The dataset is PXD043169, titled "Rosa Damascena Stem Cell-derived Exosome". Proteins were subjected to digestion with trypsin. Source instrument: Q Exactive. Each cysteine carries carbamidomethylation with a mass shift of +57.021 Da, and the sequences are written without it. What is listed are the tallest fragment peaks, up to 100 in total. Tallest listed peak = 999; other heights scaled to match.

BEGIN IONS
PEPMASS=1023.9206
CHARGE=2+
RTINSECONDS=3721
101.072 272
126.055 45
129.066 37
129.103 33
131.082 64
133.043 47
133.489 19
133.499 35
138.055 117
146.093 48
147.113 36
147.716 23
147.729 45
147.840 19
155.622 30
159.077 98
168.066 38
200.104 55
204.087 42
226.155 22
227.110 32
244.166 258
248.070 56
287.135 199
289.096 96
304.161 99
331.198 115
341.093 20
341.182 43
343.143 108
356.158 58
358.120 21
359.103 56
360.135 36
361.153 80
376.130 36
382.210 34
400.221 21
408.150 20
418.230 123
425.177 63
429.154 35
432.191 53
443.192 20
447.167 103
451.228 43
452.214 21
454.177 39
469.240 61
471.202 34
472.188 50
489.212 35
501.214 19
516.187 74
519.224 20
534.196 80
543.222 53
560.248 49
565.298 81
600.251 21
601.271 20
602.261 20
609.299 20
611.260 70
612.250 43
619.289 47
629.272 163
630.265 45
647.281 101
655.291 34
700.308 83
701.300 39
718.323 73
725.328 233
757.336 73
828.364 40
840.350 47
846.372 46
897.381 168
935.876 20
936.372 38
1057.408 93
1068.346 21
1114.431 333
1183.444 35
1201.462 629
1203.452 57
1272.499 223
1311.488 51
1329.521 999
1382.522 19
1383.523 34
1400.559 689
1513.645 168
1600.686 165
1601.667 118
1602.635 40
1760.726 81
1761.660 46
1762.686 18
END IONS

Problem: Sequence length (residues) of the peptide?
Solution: Its length is 20 residues.

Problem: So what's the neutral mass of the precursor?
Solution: 2045.827 Da; that is (m/z − 1.00728) times 2.

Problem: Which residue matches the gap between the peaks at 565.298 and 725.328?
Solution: The spacing comes out at 160.030. That corresponds to cysteine (C) with carbamidomethylation, residue mass 160.031.

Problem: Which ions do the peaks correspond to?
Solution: 101.072 = immonium Q; 129.066 = internal AG; 129.103 = y1-H2O; 131.082 = a2; 133.043 = immonium C(cam); 147.113 = y1; 159.077 = b2; 200.104 = internal AQ; 226.155 = y2-H2O; 244.166 = y2; 248.070 = internal CS; 287.135 = b3; 289.096 = internal QC; 331.198 = y3; 343.143 = internal CSL-H2O; 358.120 = internal QCS-H2O; 360.135 = internal AQC; 361.153 = internal CSL; 376.130 = internal QCS; 400.221 = y4-H2O; 418.230 = y4; 429.154 = b4-H2O; 432.191 = internal CSLA; 447.167 = b4; 489.212 = internal QCSL; 516.187 = b5-H2O; 534.196 = b5; 565.298 = y5; 619.289 = a6; 629.272 = b6-H2O; 647.281 = b6; 700.308 = b7-H2O; 701.300 = b7-NH3; 718.323 = b7; 725.328 = y6; 828.364 = b9-H2O; 840.350 = y7; 846.372 = b9; 897.381 = y8; 935.876 = y18-H2O 2+; 936.372 = y18-NH3 2+; 1057.408 = y9; 1114.431 = y10; 1183.444 = y11-H2O; 1201.462 = y11; 1272.499 = y12; 1329.521 = y13; 1383.523 = y14-NH3; 1400.559 = y14; 1513.645 = y15; 1600.686 = y16

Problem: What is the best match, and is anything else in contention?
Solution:
1. SAQCSLAGASGCGDCFSSPK	99%

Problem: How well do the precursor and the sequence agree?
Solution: Expected m/z 1023.9193; deviation +1.2 ppm.